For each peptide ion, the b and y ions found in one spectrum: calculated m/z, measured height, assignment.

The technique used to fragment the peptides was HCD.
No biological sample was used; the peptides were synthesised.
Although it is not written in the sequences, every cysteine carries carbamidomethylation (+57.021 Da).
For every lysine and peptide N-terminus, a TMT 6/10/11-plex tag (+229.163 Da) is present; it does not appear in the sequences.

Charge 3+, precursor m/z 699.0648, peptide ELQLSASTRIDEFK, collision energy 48
359.213 100 b(1)
376.276 42 y(1)
472.297 53 b(2)
523.344 23 y(2)
600.355 73 b(3)
608.348 4 b(9)++
652.387 18 y(3)
713.440 21 b(4)
722.404 5 b(11)++
767.414 13 y(4)
800.472 16 b(5)
871.509 3 b(6)
880.498 6 y(5)
958.541 4 b(7)

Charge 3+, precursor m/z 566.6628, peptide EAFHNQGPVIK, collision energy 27
343.244 22 y(4)++
357.692 25 b(4)++
371.755 3 y(5)++
376.276 43 y(1)
414.714 57 b(5)++
430.250 3 b(2)
435.784 4 y(6)++
478.743 99 b(6)++
489.360 35 y(2)
492.806 9 y(7)++
507.254 100 b(7)++
555.780 9 b(8)++
577.318 16 b(3)
588.428 9 y(3)
605.314 28 b(9)++
661.856 14 b(10)++
685.481 64 y(4)
714.377 28 b(4)
742.502 83 y(5)
828.420 10 b(5)
870.561 11 y(6)
984.604 3 y(7)
1013.500 9 b(7)

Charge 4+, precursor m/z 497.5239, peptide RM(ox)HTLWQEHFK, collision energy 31
330.705 34 y(3)++
376.276 59 y(1)
400.217 3 b(7)+++
442.752 9 b(5)++
488.917 19 b(9)+++
523.344 100 y(2)
535.792 9 b(6)++
552.295 6 y(6)++
599.821 22 b(7)++
608.837 6 y(7)++
659.361 3 y(8)++
660.403 19 y(3)
664.343 50 b(8)++
727.891 3 y(9)++
732.872 6 b(9)++
789.446 6 y(4)

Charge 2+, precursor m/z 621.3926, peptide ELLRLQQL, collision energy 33
132.102 6 y(1)
260.160 31 y(2)
359.213 55 b(1)
371.245 48 b(4)++
427.787 14 b(5)++
472.297 40 b(2)
491.816 48 b(6)++
555.845 100 b(7)++
585.381 46 b(3)
657.404 11 y(5)
741.482 5 b(4)
770.488 24 y(6)
854.566 6 b(5)
883.572 40 y(7)
982.625 9 b(6)
1110.683 5 b(7)

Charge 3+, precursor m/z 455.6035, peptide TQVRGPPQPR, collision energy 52
175.119 66 y(1)
272.172 46 y(2)
331.218 70 b(1)
357.727 63 b(4)++
386.237 100 b(5)++
400.230 9 y(3)
434.764 12 b(6)++
453.767 4 y(8)++
459.276 90 b(2)
483.290 4 b(7)++
497.283 50 y(4)
558.345 26 b(3)
594.336 18 y(5)
651.357 33 y(6)

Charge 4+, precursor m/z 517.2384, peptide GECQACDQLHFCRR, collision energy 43
175.119 51 y(1)
287.192 35 b(1)
319.663 3 y(4)++
331.220 2 y(2)
388.193 13 y(5)++
416.234 100 b(2)
444.735 10 y(6)++
491.251 9 y(3)
508.764 50 y(7)++
566.277 20 y(8)++
576.265 38 b(3)
646.293 30 y(9)++
681.811 18 y(10)++
704.323 15 b(4)
775.361 4 b(5)

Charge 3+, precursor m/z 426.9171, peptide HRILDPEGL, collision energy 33
132.102 16 y(1)
189.123 14 y(2)
262.169 3 b(2)++
375.253 3 b(4)++
432.766 100 b(5)++
481.293 14 b(6)++
545.814 20 b(7)++
574.325 14 b(8)++
864.525 2 b(5)

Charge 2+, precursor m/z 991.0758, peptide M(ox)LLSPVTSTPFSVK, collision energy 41
376.276 87 y(1)
377.206 40 b(1)
475.344 27 y(2)
490.290 23 b(2)
562.376 41 y(3)
603.374 14 b(3)
690.406 14 b(4)
709.445 8 y(4)
806.497 100 y(5)
886.527 2 b(6)
907.545 14 y(6)
987.575 1 b(7)
994.577 15 y(7)
1095.625 13 y(8)
1194.693 2 y(9)
1291.746 16 y(10)
1378.778 5 y(11)
1491.862 2 y(12)

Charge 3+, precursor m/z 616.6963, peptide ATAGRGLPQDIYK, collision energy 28
301.207 9 b(1)
343.711 7 b(5)++
372.222 6 b(6)++
376.276 30 y(1)
402.255 6 b(2)
428.764 6 b(7)++
448.258 1 y(5)++
473.292 6 b(3)
477.290 3 b(8)++
496.784 15 y(6)++
539.339 37 y(2)
541.319 7 b(9)++
598.833 100 b(10)++
652.423 48 y(3)
655.375 7 b(11)++
723.917 6 y(11)++
736.907 7 b(12)++
767.450 22 y(4)
774.441 13 y(12)++
856.520 4 b(7)
895.509 9 y(5)
992.561 27 y(6)
1105.646 1 y(7)
1162.667 4 y(8)
1196.658 13 b(10)
1309.743 1 b(11)
1472.806 3 b(12)

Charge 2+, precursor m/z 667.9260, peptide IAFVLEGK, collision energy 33
343.254 100 b(1)
376.276 21 y(1)
414.291 73 b(2)
433.297 83 y(2)
561.360 68 b(3)
562.340 62 y(3)
660.428 67 b(4)
675.424 81 y(4)
773.512 29 b(5)
774.492 49 y(5)
902.555 31 b(6)
921.561 37 y(6)
959.576 6 b(7)
992.598 63 y(7)

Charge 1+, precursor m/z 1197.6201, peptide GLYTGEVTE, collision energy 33
249.108 2 y(2)
287.192 17 b(1)
400.276 47 b(2)
563.339 53 b(3)
664.387 34 b(4)
721.408 18 b(5)
850.451 100 b(6)
949.519 42 b(7)
1050.567 18 b(8)

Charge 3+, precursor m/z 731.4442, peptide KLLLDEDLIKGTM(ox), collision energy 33
166.053 10 y(1)
267.101 4 y(2)
294.218 7 b(1)++
324.122 4 y(3)
350.760 14 b(2)++
397.736 3 y(5)++
407.302 40 b(3)++
454.278 2 y(6)++
463.844 24 b(4)++
521.357 76 b(5)++
585.879 17 b(6)++
587.428 3 b(1)
643.392 100 b(7)++
681.380 20 y(4)
699.934 53 b(8)++
756.476 21 b(9)++
794.464 10 y(5)
813.596 3 b(3)
907.548 7 y(6)
926.680 2 b(4)
935.105 9 b(10)++
963.616 3 b(11)++
1014.140 1 b(12)++
1022.575 3 y(7)
1041.707 3 b(5)
1151.618 6 y(8)
1170.750 2 b(6)
1266.645 3 y(9)
1285.777 4 b(7)
1379.729 2 y(10)
1398.861 3 b(8)
1511.945 1 b(9)

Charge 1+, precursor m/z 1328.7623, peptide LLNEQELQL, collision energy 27
343.254 18 b(1)
456.338 28 b(2)
570.381 22 b(3)
630.346 2 y(5)
699.424 43 b(4)
827.482 41 b(5)
873.431 2 y(7)
956.525 93 b(6)
986.515 4 y(8)
1069.609 100 b(7)
1197.668 100 b(8)